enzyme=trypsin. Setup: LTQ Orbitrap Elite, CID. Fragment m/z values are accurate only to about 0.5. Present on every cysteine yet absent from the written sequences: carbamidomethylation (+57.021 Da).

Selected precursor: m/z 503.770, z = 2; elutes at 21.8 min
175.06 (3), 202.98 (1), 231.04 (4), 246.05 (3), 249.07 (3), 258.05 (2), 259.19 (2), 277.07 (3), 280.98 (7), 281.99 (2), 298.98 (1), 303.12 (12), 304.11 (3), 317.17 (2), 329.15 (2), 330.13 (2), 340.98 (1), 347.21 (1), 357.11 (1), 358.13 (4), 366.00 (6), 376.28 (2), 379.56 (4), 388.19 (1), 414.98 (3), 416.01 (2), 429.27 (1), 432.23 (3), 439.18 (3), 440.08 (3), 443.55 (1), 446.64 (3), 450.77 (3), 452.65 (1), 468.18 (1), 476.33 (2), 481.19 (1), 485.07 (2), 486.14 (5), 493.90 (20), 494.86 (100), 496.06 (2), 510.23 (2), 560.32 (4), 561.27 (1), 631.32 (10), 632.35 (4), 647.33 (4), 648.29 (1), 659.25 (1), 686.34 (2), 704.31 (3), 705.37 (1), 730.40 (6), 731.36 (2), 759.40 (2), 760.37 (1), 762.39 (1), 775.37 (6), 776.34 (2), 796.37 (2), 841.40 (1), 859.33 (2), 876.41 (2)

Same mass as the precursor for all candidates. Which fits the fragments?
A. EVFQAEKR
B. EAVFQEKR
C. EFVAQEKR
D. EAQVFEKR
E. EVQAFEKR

Answer C: EFVAQEKR.

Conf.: 99%
Identified fragments: [(175.06, "y1 +R"), (303.12, "y2 +K"), (432.23, "y3 +E"), (560.32, "y4 +Q"), (631.32, "y5 +A"), (730.40, "y6 +V"), (439.18, "y7^2+ +F"), (277.07, "b2 +EF"), (704.31, "b6"), (358.13, "b3-H2O"), (686.34, "b6-H2O"), (249.07, "a2"), (494.86, "precursor-H2O^2+"), (561.27, "y4 isotope"), (632.35, "y5 isotope"), (705.37, "b6 isotope"), (731.36, "y6 isotope")]